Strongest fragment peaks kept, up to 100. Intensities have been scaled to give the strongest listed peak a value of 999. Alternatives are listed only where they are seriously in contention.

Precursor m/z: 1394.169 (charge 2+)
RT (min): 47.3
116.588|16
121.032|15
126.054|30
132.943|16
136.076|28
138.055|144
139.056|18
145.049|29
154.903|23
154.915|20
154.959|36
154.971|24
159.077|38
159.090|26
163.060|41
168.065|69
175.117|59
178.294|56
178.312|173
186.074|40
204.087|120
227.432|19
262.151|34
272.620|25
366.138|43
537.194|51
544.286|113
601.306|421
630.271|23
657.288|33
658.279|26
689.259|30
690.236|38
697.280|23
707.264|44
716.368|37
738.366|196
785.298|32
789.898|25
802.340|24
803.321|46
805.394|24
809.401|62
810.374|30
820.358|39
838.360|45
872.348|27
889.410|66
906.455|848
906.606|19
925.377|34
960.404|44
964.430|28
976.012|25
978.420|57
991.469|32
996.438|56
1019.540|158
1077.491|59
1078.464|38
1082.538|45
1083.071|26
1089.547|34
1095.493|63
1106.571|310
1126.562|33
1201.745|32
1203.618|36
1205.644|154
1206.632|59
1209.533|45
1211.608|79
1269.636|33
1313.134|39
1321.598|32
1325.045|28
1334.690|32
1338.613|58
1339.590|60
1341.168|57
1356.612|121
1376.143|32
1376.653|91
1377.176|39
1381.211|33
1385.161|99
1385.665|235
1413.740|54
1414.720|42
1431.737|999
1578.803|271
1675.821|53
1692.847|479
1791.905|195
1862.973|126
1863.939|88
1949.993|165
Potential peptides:
- YSDNGSTLSAVNFPEVSLPAHGPNASR	99%
Mods: none
Chemical formula: C120H183N35O42
Monoisotopic mass: 2786.3260 Da
Intensity explained: 73%
Backbone bonds with an ion: 19 of 26
Observed mass: 2786.323 Da
Explained peaks: immonium Y 136.076, internal SA 159.077, y1 175.117, y2 262.151, b5 537.194, y5 544.286, y6 601.306, b7-H2O 707.264, y14^2 716.368, y7 738.366, y15^2 789.898, y8 809.401, b8-H2O 820.358, b8 838.360, y9 906.455, b9 925.377, b10-H2O 978.420, b10 996.438, y10 1019.540, b11-H2O 1077.491, b11-NH3 1078.464, y11-NH3 1089.547, b11 1095.493, y11 1106.571, y12 1205.644, b12 1209.533, y24^2 1211.608, y13 1334.690, b13-H2O 1338.613, b13-NH3 1339.590, b13 1356.612, p-H2O^2 1385.161, p-NH3^2 1385.665, y14-H2O 1413.740, y14-NH3 1414.720, y14 1431.737, y15 1578.803, y16-NH3 1675.821, y16 1692.847, y17 1791.905, y18 1862.973, y19 1949.993

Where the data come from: Proteins were cut into peptides with trypsin. Spectra from Orbitrap Fusion Lumos, fragmentation method HCD.